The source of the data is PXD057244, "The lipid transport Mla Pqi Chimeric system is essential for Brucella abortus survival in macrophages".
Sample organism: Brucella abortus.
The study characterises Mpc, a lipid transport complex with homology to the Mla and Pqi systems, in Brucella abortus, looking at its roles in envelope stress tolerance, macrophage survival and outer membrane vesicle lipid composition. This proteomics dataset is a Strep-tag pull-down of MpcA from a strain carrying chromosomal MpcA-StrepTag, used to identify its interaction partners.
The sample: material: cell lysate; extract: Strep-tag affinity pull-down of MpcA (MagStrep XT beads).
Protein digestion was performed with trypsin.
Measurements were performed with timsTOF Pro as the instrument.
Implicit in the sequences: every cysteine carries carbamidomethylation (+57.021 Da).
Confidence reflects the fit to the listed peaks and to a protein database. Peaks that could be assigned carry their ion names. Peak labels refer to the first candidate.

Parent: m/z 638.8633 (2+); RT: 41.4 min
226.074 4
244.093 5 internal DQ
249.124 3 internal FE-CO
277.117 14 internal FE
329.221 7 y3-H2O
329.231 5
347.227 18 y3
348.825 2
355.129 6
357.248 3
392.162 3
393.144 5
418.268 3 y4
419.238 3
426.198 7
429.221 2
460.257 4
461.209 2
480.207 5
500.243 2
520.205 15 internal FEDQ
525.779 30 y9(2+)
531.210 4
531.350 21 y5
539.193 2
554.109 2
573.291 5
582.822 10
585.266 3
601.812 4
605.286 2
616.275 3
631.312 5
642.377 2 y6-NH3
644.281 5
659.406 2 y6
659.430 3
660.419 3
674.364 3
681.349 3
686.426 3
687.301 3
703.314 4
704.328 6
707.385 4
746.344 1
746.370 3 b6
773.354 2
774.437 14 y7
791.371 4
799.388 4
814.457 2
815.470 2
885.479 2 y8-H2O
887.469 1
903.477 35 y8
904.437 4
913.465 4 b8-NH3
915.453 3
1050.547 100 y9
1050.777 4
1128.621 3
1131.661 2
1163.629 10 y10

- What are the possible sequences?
  #1 LIFEDQLASLK [very high]

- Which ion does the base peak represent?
  m/z: 1050.547 | Ion: y9 | Description: the last 9 residues (FEDQLASLK), charge 1+